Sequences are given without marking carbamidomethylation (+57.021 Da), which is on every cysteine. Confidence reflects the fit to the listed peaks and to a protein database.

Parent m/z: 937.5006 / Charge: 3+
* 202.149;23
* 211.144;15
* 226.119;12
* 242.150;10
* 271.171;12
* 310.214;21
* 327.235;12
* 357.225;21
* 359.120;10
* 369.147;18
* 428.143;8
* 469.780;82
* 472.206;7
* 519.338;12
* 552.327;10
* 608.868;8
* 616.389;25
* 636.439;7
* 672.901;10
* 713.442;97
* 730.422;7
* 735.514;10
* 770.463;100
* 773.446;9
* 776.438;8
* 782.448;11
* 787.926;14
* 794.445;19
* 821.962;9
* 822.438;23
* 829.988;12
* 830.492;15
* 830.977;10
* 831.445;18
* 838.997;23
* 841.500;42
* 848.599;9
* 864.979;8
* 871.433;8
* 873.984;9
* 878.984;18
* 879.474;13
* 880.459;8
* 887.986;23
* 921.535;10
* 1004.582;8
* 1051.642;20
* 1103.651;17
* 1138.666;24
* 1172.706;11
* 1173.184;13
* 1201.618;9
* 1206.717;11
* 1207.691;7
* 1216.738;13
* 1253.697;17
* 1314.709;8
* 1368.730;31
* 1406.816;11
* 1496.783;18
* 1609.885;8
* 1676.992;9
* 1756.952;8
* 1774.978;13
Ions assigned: 519.338 is y4 | 616.389 is y5 +P | 713.442 is y6 +P | 357.225 is y6^2 | 770.463 is y7 +G | 841.500 is y8 +A | 469.780 is y9^2 +P | 1051.642 is y10 +L | 1138.666 is y11 +S | 1253.697 is y12 +D | 1368.730 is y13 +D | 1496.783 is y14 +Q | 1201.618 is b10 | 1314.709 is b11 +I | 921.535 is y9-NH3 | 202.149 is b2-H3PO4 | 369.147 is b3-H3PO4 | 794.445 is b7-H3PO4 | 1004.582 is b9-H3PO4 | 1103.651 is b10-H3PO4 | 552.327 is b10-H3PO4^2 | 1216.738 is b11-H3PO4 | 608.868 is b11-H3PO4^2 | 672.901 is b12-H3PO4^2 | 787.926 is b14-H3PO4^2 | 831.445 is b15-H3PO4^2 | 871.433 is b15-H2O^2 | 1774.978 is b16-H3PO4 | 887.986 is b16-H3PO4^2 | 211.144 is PI internal | 226.119 is PQ internal | 242.150 is IQ internal | 310.214 is VPI internal | 327.235 is PPK[+4.0251] internal | 359.120 is QDD internal | 472.206 is IQDD internal | 636.439 is PPK[+4.0251]VPI internal
Match: S[+79.9663]K[+4.0251]S[+79.9663]PPK[+4.0251]VPIVIQDDSLPAGPPPQIR[+6.0201] (very high, 99%)
PTMs: phosphorylation on S1, a SILAC label on K2, phosphorylation on S3, a SILAC label on K6 and a heavy SILAC label on R25
Theoretical neutral mass: 2809.4727 Da
Explained intensity: 73%
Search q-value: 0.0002
From protein: SUZ RNA-binding domain-containing (SZRD1, Q7Z422)
Protein positions: 37-61
Observed mass: 2809.480 Da
Residues whose order the peaks leave open: S1-V10, P22-R25

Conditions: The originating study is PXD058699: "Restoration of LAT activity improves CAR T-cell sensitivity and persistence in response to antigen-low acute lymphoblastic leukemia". The specimen is from Homo sapiens. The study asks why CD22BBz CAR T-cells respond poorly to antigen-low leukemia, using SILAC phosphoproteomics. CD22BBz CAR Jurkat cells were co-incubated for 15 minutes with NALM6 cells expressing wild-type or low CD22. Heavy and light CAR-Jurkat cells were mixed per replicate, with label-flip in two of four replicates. Conditions of this sample: strain: Jurkat (CD22BBz CAR clone) co-incubated with NALM6; material: cells; time: 15 min co-incubation; extract: phosphopeptides (TiO2 and Fe-NTA enrichment); fraction: high pH fraction 11. Digestion protease: trypsin. Precursors were fragmented using HCD; instrument: Q Exactive HF-X.